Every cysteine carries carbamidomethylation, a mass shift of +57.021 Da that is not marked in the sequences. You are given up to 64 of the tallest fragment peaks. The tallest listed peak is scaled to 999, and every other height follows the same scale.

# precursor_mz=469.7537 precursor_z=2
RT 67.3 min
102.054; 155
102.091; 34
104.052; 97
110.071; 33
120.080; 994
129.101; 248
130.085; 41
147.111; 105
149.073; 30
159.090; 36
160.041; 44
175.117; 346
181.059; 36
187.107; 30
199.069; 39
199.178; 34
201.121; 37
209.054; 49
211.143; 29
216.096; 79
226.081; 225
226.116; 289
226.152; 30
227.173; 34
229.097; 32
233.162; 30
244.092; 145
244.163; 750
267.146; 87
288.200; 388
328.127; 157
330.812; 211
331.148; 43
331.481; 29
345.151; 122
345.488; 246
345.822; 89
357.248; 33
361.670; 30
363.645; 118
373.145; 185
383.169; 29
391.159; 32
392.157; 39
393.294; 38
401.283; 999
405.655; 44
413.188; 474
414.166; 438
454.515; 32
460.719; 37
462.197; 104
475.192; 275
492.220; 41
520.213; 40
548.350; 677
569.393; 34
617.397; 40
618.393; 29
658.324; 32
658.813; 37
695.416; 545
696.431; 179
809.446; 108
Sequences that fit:
1. ENFFILR (50%)
2. ENFFLLR (50%)
Peak identities for the leading candidate:
ion	m/z
a1	102.054
F immonium	120.080
y1	175.117
internal IL-CO	199.178
a2	216.096
b2-H2O	226.081
internal IL	227.173
b2	244.092
y2	288.200
b3-H2O	373.145
b3	391.159
y3	401.283
b4-H2O	520.213
y4	548.350
y5	695.416

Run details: Organism of origin: Homo sapiens. The protein sample was treated with trypsin for digestion. The fragmentation method was HCD, and the measurements were made on Q Exactive.